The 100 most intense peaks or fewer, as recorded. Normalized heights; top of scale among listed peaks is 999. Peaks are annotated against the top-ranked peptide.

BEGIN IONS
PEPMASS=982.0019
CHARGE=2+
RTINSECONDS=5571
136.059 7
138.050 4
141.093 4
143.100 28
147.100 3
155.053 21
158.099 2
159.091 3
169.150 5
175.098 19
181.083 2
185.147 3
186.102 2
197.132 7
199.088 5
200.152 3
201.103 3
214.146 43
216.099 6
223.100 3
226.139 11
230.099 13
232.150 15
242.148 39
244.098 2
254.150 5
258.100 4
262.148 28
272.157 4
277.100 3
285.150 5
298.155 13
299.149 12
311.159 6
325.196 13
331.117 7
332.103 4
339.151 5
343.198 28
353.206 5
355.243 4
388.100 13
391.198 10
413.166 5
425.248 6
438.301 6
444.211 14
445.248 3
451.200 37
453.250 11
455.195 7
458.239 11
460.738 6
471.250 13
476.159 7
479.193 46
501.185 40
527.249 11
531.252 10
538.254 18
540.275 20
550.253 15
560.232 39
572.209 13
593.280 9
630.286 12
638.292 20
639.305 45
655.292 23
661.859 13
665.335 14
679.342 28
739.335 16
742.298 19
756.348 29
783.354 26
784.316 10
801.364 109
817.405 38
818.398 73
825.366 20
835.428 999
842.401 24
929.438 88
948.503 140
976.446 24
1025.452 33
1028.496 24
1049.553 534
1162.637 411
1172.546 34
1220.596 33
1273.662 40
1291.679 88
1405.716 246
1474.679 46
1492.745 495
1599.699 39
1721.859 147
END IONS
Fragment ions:
y2 262.15
y3 391.20
y4 538.25
y5 639.31
y7 835.43
y8 948.50
y9 1049.55
y10 1162.64
y11 1291.68
y12 1405.72
y13 1492.75
y15 1721.86
b2 242.15
b3 343.20
b4 471.25
b7 801.36
y7-H2O 817.41
y7-NH3 818.40
y11-H2O 1273.66
b4-H2O 453.25
b5-H2O 540.28
b6-NH3 655.29
b7-H2O 783.35
Likeliest peptide: (cam)-LATQSNEITIPVTFESR (70%)
Observed mass: 1961.989 Da

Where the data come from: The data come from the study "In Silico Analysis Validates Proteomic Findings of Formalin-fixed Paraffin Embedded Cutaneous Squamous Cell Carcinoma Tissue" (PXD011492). Sampled organism(s): Homo sapiens. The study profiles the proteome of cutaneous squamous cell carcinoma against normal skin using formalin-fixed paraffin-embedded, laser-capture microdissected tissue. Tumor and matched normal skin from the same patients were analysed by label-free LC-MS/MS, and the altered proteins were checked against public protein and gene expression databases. Sample conditions: material: skin tissue, formalin-fixed paraffin-embedded, laser-capture microdissected; clinical group: cutaneous squamous cell carcinoma tumor. The enzyme used for digestion was trypsin. The experiment used LTQ Orbitrap as its mass spectrometer.